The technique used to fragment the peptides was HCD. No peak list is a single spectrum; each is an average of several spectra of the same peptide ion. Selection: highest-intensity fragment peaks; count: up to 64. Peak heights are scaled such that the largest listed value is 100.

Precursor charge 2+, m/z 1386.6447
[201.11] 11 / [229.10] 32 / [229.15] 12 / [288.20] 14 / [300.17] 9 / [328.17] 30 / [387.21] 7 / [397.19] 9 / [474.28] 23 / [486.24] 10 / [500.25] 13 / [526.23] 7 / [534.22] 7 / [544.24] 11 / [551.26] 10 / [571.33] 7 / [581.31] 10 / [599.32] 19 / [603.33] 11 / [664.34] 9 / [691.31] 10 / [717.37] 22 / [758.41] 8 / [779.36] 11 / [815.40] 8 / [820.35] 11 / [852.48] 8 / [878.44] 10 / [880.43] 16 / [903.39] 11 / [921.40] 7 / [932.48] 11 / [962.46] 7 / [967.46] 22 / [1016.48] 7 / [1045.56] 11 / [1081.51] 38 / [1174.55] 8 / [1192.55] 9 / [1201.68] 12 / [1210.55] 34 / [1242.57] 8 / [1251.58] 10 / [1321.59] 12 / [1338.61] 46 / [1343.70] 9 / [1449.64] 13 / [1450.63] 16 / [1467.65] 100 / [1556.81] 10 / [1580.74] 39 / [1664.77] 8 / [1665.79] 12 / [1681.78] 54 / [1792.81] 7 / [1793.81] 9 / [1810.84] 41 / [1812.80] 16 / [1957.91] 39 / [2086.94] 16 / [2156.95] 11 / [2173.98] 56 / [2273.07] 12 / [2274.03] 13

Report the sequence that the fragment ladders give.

Charge 2+ and m/z 1386.6447 put the neutral mass of the precursor at 2771.275 Da.

y-ion series, C-terminus onward, starting at 19.018 (water plus a proton):
y2 288.20: +269.18 = a gap that may be L/I + R (this step gives no order)
y3 474.28: +186.08 = W
y4 603.33: +129.05 = E
y5 717.37: +114.04 = N
y6 880.43: +163.06 = Y
y7 967.46: +87.03 = S
y8 1081.51: +114.05 = N
y9 1210.55: +129.04 = E
y10 1338.61: +128.06 = Q
y11 1467.65: +129.04 = E
y12 1580.74: +113.09 = L/I
y13 1681.78: +101.04 = T
y14 1810.84: +129.06 = E
y15 1957.91: +147.07 = F
y16 2086.94: +129.03 = E
y17 2173.98: +87.04 = S
The last y ion falls 598.30 short of MH+, which corresponds to a stretch that the mass alone does not identify

b ladder from the N-terminus, baseline proton = 1.007:
b? 500.25: +499.24 = a stretch that the mass alone does not identify
b? 599.32: +99.07 = V
b? 815.40: +216.08 = a gap that may be C + L/I, or D + T, or E + S (this step gives no order)
b? 962.46: +147.06 = F
b? 1192.55: +230.09 = a gap that may be E + T, or M + V (this step gives no order)

Putting the steps together: [499.24 Da]VSEFETLEQENSYNEW[269.18 Da]. This is not a full sequence. Any L could be I.

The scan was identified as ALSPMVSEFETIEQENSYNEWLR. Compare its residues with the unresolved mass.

499.24 Da is ALSPM, whose residues add up to 499.246.
269.18 Da is LR, whose residues add up to 269.185.
Its calculated mass is 2771.275 Da, and the precursor gives 2771.275.

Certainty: 99%
Annotated peaks: int. PM-CO (201.11); int. PM (229.10); y2 (288.20); int. WL (300.17); int. PMV (328.17); y3 (474.28); b5 (500.25); int. PMVSE (544.24); a6 (571.33); b6-H2O (581.31); b6 (599.32); y4 (603.33); int. PMVSEF (691.31); y5 (717.37); b8 (815.40); y6 (880.43); b9 (962.46); y7 (967.46); y8 (1081.51); b11-H2O (1174.55); b11 (1192.55); y9 (1210.55); y20-NH3++ (1242.57); y10-NH3 (1321.59); y10 (1338.61); y11-H2O (1449.64); y11-NH3 (1450.63); y11 (1467.65); y12 (1580.74); y13-NH3 (1664.77); y13-NH3 isotope (1665.79); y13 (1681.78); y14-H2O (1792.81); y14-NH3 (1793.81); y14 (1810.84); y15 (1957.91); y16 (2086.94); y17-NH3 (2156.95); y17 (2173.98)